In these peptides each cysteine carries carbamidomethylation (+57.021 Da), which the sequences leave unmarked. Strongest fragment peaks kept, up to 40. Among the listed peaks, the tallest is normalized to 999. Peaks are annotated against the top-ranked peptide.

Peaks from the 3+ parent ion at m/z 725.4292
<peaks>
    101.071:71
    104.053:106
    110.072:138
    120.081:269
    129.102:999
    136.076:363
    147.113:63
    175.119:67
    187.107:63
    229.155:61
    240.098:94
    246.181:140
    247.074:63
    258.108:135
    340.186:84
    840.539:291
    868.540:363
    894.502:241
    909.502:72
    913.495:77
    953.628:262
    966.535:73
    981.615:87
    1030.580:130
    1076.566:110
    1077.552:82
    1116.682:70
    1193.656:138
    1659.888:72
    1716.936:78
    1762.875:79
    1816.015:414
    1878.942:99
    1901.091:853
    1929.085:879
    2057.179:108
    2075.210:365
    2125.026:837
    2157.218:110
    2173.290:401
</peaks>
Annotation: 246.181 is y2 +KV, 1030.580 is y9, 1193.656 is y10 +Y, 868.540 is b9, 981.615 is b10 +I, 1659.888 is b15, 1716.936 is b16 +G, 1816.015 is b17 +V, 1929.085 is b18 +L, 2057.179 is b19 +K, 229.155 is y2-NH3, 840.539 is a9, 953.628 is a10, 1901.091 is a18, 136.076 is Y immonium
Top hit: GGVKRISGLIYEETRGVLKV
Match probability: 90%
Modified residues: none
Elemental formula: C97H168N28O28
Calculated monoisotopic mass: 2173.2583 Da
Precursor error: +3.4 ppm
Matched intensity: 47%
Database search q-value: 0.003

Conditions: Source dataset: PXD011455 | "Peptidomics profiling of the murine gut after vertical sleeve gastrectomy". Source organism: Mus musculus. Sample conditions: extract: 80% acetonitrile supernatant, HLB solid phase extraction, reduced and alkylated peptides. Peptides analyzed as is, no protease digest. Measurements were performed with Q Exactive as the instrument.